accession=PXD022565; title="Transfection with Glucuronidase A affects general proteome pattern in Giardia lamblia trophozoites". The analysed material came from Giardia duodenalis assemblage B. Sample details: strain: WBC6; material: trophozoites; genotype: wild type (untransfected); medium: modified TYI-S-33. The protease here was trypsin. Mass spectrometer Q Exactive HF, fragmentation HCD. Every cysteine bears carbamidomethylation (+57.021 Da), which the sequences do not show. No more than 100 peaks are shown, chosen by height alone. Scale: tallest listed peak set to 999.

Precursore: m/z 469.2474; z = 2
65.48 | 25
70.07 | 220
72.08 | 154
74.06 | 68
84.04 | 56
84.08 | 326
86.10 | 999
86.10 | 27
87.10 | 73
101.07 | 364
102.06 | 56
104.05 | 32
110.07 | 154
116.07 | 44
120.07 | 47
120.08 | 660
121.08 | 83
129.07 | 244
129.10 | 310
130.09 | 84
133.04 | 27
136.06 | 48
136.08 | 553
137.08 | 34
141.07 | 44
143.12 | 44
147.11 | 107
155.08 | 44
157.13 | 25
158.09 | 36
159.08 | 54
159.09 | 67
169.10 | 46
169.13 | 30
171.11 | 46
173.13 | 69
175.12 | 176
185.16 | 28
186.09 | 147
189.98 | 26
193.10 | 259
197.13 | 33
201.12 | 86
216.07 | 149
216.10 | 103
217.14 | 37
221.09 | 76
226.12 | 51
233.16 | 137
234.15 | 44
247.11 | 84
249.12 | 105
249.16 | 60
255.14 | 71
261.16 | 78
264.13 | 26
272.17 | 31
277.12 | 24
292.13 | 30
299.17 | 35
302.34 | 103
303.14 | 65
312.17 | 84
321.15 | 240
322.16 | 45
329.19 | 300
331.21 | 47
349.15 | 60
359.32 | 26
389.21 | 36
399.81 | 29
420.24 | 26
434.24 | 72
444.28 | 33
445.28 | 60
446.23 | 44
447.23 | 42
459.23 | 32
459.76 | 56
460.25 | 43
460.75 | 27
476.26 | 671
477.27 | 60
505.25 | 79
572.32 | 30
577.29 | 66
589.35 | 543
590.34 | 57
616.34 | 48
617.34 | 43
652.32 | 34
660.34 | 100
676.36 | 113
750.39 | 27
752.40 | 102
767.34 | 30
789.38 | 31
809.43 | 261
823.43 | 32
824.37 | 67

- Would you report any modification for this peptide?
  Nope.

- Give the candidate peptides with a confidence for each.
  GAGYLFGPR (confident, 99%)

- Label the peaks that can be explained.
  immonium P 70.07
immonium L/I 86.10
immonium L/I iso1 87.10
a2 101.07
immonium F 120.08
immonium F iso1 121.08
b2 129.07
immonium Y 136.08
immonium Y iso1 137.08
int GP 155.08
a3 158.09
y1 175.12
b3 186.09
int GY-CO 193.10
int GY 221.09
int LF-CO 233.16
y2-NH3 255.14
int LF 261.16
y2 272.17
int AGY 292.13
y3-NH3 312.17
a4 321.15
a4 iso1 322.16
y3 329.19
b4 349.15
y4-NH3 459.23
y4 476.26
y4 iso1 477.27
y5-NH3 572.32
y5 589.35
y5 iso1 590.34
y6 752.40
y7 809.43

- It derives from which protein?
  Serine/threonine-protein phosphatase (QR46_2387, A0A132NVA3), residues 214 to 222.